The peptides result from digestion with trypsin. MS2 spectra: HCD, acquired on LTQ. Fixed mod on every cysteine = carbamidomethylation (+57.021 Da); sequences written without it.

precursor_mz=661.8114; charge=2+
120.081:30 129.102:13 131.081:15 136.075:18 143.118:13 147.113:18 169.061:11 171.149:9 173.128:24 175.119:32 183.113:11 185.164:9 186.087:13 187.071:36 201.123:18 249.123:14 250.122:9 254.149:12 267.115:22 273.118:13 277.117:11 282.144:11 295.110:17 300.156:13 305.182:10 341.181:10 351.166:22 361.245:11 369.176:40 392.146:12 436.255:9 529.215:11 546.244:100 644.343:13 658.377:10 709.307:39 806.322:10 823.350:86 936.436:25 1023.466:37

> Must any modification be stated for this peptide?
The answer is no.

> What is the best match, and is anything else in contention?
EGLSINYPNCR (0.99)

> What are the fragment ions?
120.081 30 ?
129.102 13 ?
131.081 15 ?
136.075 18 Imm-Y
143.118 13 ?
147.113 18 ?
169.061 11 b2-H2O
171.149 9 ?
173.128 24 int(LS-CO)
175.119 32 y1
183.113 11 int(LS-H2O)
185.164 9 ?
186.087 13 ?
187.071 36 b2
201.123 18 int(LS)
249.123 14 ?
250.122 9 ?
254.149 12 ?
267.115 22 ?
273.118 13 ?
277.117 11 ?
282.144 11 b3-H2O
295.110 17 ?
300.156 13 b3
305.182 10 ?
341.181 10 ?
351.166 22 ?
361.245 11 ?
369.176 40 b4-H2O
392.146 12 ?
436.255 9 ?
529.215 11 y4-NH3
546.244 100 y4
644.343 13 ?
658.377 10 ?
709.307 39 y5
806.322 10 y6-NH3
823.350 86 y6
936.436 25 y7
1023.466 37 y8

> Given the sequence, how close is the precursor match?
The calculated value is m/z 661.8115, and the resulting error is -0.2 ppm.

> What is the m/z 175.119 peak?
The identity of the m/z 175.119 peak is y1: the last residue (R), charge 1+.